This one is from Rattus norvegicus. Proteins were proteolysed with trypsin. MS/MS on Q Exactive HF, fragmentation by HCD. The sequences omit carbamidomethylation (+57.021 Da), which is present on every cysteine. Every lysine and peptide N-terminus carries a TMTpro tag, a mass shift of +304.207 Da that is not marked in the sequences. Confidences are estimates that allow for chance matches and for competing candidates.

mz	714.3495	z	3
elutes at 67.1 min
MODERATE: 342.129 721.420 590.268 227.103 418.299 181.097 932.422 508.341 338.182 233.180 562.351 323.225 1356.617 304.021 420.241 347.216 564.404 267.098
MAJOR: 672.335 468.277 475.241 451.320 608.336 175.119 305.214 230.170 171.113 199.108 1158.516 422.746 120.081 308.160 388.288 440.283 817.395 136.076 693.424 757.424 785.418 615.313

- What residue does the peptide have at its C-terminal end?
  Residue: arginine (R).

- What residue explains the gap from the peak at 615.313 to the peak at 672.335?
  Taking the difference yields 57.022, in agreement with glycine (G), residue mass 57.021.

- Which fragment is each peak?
  y1 +R 175.119; y2 +Y 338.182; y3 +H 475.241; y4 +D 590.268; y6 +NL 817.395; y7 +D 932.422; y9 +PE 1158.516; y11 +PT 1356.617; b1 +Y 468.277; b2 +M[Oxidation] 615.313; b3 +G 672.335; b4 +L 785.418; b3-64 608.336; b4-64 721.420; a1 440.283; a4 757.424; internal-GL 171.113; internal-PT-18 181.097; internal-PT 199.108; internal-PE 227.103; internal-PED 342.129; Imm-Y 136.076; intact tag 305.214

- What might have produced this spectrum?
  YM[Oxidation]GLPTPEDNLDHYR
Confidence: 99%